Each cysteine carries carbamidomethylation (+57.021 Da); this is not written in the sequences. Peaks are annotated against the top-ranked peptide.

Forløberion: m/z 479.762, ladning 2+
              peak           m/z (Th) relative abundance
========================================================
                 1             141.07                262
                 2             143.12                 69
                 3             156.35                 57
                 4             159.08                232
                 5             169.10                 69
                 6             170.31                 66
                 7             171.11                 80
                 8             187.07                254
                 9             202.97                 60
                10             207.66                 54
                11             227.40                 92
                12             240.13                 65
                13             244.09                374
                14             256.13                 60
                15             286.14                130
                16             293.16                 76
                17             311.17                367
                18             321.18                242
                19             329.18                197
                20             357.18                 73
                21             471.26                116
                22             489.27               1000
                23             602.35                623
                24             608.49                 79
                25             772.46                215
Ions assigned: {"321.18": "y3 +SSK", "489.27": "y5 +PA", "602.35": "y6 +L", "772.46": "y8 +GL", "187.07": "b2 +AD", "244.09": "b3 +G", "357.18": "b4 +L", "293.16": "y6-NH3^2", "159.08": "a2", "329.18": "a4", "143.12": "internal-GL-CO", "171.11": "internal-GL", "256.13": "internal-PAS", "286.14": "internal-DGL"}
Matches: {"ADGLLPASSK": "99%"}
Modifications: none
Formula: C41H71N11O15
Monoisotopic mass: 957.5131 Da
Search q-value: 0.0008
Protein's organism: Escherichia coli

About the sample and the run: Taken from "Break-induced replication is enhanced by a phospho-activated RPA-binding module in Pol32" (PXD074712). The study's record names Escherichia coli and Saccharomyces cerevisiae. Conditions of this sample: material: recombinant Trx-Pol32 RBM (aa 248-264) fusion protein expressed in E. coli; treatment: in vitro kinase reaction with TAP-tagged Cka2. Proteolytic enzyme: trypsin. Note that the data were acquired on Orbitrap Exploris 480 with HCD fragmentation.